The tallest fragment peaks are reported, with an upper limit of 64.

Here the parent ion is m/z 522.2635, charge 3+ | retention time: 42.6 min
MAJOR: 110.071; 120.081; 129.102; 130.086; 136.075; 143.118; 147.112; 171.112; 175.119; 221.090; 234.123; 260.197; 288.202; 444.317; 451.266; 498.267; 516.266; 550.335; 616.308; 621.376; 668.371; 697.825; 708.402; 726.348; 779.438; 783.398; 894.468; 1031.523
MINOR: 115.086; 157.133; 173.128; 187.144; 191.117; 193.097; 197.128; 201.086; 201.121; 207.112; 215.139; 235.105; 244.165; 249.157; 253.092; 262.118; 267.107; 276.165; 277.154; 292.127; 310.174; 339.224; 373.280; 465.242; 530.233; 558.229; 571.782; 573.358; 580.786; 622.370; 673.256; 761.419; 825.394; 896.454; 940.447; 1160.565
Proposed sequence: LGYAEHDASAVYIR (very strong, 99%)
PTMs: none; Calculated monoisotopic mass: 1563.7682 Da; Error: +0.3 ppm; Intensity explained: 57%; Organism: Nasonia vitripennis; Neutral mass: 1563.769 Da; Residues the ladder does not order: none
Fragment assignments: y1 = 175.119; y2 = 288.202; y3 = 451.266; y4 = 550.335; y5 = 621.376; y6 = 708.402; y7 = 779.438; y8 = 894.468; y9 = 1031.523; y9++ = 516.266; y10 = 1160.565; y10++ = 580.786; y11++ = 616.308; y13++ = 726.348; b2 = 171.112; y10-H2O++ = 571.782; a2 = 143.118; internal GY-CO = 193.097; internal AE = 201.086; internal YA-CO = 207.112; internal GY = 221.090; internal YA = 235.105; internal YI-CO = 249.157; internal HD = 253.092; internal EH = 267.107; internal YI = 277.154; internal GYA = 292.127; Imm-H = 110.071; Imm-Y = 136.075

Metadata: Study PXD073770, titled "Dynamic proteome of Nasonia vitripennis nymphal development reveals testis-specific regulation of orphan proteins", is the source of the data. Sample origin: Nasonia vitripennis. Proteolysis was carried out with trypsin. The measurements were made on Q Exactive HF.